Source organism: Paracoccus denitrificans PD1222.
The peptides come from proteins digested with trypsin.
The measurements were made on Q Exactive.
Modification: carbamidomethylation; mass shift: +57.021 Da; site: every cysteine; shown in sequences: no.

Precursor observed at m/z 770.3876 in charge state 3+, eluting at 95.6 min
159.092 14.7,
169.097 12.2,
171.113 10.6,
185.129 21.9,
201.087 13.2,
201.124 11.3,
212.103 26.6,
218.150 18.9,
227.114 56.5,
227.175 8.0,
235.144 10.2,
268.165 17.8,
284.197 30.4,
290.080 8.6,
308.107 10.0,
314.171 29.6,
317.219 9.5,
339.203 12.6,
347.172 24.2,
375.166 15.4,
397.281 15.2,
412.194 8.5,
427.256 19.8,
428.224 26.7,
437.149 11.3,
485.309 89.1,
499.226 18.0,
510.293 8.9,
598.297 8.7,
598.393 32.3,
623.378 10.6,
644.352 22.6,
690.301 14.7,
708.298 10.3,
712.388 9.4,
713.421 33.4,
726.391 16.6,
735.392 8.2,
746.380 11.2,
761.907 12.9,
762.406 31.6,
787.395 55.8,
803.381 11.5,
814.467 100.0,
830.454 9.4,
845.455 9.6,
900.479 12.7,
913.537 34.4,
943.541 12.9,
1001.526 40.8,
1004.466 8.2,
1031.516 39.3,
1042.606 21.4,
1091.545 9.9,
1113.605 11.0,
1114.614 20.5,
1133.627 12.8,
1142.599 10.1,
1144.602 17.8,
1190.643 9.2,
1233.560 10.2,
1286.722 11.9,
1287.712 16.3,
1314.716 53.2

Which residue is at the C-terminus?
Lysine (K).

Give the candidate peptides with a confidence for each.
AIFCESISNPGGYVTDIPAVAK
Match probability: 99%

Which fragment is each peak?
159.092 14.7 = n/a,
169.097 12.2 = n/a,
171.113 10.6 = n/a,
185.129 21.9 = b2,
201.087 13.2 = n/a,
201.124 11.3 = y2-NH3,
212.103 26.6 = internal PGG,
218.150 18.9 = y2,
227.114 56.5 = n/a,
227.175 8.0 = n/a,
235.144 10.2 = n/a,
268.165 17.8 = internal PAV,
284.197 30.4 = n/a,
290.080 8.6 = n/a,
308.107 10.0 = n/a,
314.171 29.6 = n/a,
317.219 9.5 = y3,
339.203 12.6 = internal PAVA,
347.172 24.2 = n/a,
375.166 15.4 = internal PGGY,
397.281 15.2 = n/a,
412.194 8.5 = n/a,
427.256 19.8 = n/a,
428.224 26.7 = n/a,
437.149 11.3 = internal FCE,
485.309 89.1 = y5,
499.226 18.0 = n/a,
510.293 8.9 = n/a,
598.297 8.7 = n/a,
598.393 32.3 = y6,
623.378 10.6 = n/a,
644.352 22.6 = y13++,
690.301 14.7 = n/a,
708.298 10.3 = b6,
712.388 9.4 = n/a,
713.421 33.4 = y7,
726.391 16.6 = n/a,
735.392 8.2 = n/a,
746.380 11.2 = n/a,
761.907 12.9 = n/a,
762.406 31.6 = n/a,
787.395 55.8 = n/a,
803.381 11.5 = b7-H2O,
814.467 100.0 = y8,
830.454 9.4 = n/a,
845.455 9.6 = n/a,
900.479 12.7 = n/a,
913.537 34.4 = y9,
943.541 12.9 = n/a,
1001.526 40.8 = n/a,
1004.466 8.2 = n/a,
1031.516 39.3 = n/a,
1042.606 21.4 = n/a,
1091.545 9.9 = n/a,
1113.605 11.0 = n/a,
1114.614 20.5 = n/a,
1133.627 12.8 = y11,
1142.599 10.1 = n/a,
1144.602 17.8 = n/a,
1190.643 9.2 = y12,
1233.560 10.2 = b12,
1286.722 11.9 = n/a,
1287.712 16.3 = n/a,
1314.716 53.2 = n/a